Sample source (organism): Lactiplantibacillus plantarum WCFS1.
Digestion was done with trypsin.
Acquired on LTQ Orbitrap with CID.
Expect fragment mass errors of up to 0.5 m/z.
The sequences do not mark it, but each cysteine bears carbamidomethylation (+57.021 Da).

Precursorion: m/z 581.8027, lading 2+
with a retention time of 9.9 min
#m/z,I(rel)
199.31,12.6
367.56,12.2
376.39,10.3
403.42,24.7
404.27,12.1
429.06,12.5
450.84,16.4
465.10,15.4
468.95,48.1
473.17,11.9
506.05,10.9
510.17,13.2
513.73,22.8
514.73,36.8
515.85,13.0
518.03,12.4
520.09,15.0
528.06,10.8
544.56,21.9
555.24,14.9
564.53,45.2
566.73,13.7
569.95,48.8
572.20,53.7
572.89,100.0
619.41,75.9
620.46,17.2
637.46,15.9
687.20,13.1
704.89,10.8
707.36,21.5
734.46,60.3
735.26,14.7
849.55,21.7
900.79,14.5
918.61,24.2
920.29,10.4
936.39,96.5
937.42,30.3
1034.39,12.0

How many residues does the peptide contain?
Length: 11 residues.

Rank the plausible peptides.
LLSDDTDAGKK
ID confidence: 99%
Close rivals: -

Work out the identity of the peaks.
572.89 → parent-H2O++
936.39 → y9
619.41 → y6
734.46 → y7
468.95 → y9++
937.42 → y9 iso1
403.42 → y4
849.55 → y8
620.46 → y6 iso1
735.26 → y7 iso1
199.31 → a2

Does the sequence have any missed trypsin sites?
Missed cleavages: 1; C-terminal to K10.